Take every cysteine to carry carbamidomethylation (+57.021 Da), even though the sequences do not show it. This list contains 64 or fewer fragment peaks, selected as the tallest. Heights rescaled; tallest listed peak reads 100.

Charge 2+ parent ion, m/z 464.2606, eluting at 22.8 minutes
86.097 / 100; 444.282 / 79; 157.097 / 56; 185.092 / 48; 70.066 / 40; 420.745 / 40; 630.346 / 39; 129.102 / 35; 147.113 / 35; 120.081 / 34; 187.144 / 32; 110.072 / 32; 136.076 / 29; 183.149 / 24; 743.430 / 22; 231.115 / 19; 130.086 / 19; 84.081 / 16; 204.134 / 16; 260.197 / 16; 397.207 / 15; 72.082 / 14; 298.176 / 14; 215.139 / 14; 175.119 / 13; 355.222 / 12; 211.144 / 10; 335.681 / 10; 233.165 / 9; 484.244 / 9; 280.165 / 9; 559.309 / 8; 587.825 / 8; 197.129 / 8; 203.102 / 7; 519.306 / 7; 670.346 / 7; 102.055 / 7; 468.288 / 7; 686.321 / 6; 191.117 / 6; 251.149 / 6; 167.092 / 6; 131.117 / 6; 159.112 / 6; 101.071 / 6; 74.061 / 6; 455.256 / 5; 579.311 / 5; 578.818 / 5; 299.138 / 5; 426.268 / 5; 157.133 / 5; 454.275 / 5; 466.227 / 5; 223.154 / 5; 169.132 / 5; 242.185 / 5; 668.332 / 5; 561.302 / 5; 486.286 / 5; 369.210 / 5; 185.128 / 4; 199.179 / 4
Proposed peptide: SPIADPSLK
Confidence in the match: very strong, 99%
Alternatives: none
PTMs: none; Chemical formula: C41H70N10O14; Calculated mass: 926.5073 Da; Precursor error: -0.7 ppm; Matched intensity: 64%; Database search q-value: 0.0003; Source protein: MADF domain-containing protein (PSYICH_LOCUS3086, A0A9P0CKF1); Position in protein: 607-615; Observed mass: 926.507 Da; Stretches of unproven order: P6-S7
Explained peaks:
86.097  Imm-L/I
444.282  y4
157.097  a2
185.092  b2
70.066  Imm-P
420.745  y8(2+)
630.346  y6
129.102  y1-H2O
147.113  y1
183.149  int PI-CO
743.430  y7
130.086  y1-NH3
84.081  Imm-K-NH3
260.197  y2
397.207  int PIAD
298.176  b3
211.144  int PI
484.244  b5
280.165  b3-H2O
559.309  y5
455.256  p-H2O(2+)
426.268  y4-H2O
157.133  int IA-CO
466.227  b5-H2O
242.185  y2-H2O
369.210  b4
185.128  int IA

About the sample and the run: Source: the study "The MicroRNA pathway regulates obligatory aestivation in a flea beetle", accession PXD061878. Sample organism: Psylliodes chrysocephalus. Sample details: material: whole body, adult females (pool of 4). The proteins had been digested by trypsin. Fragment spectra were generated by HCD and measured on Q Exactive.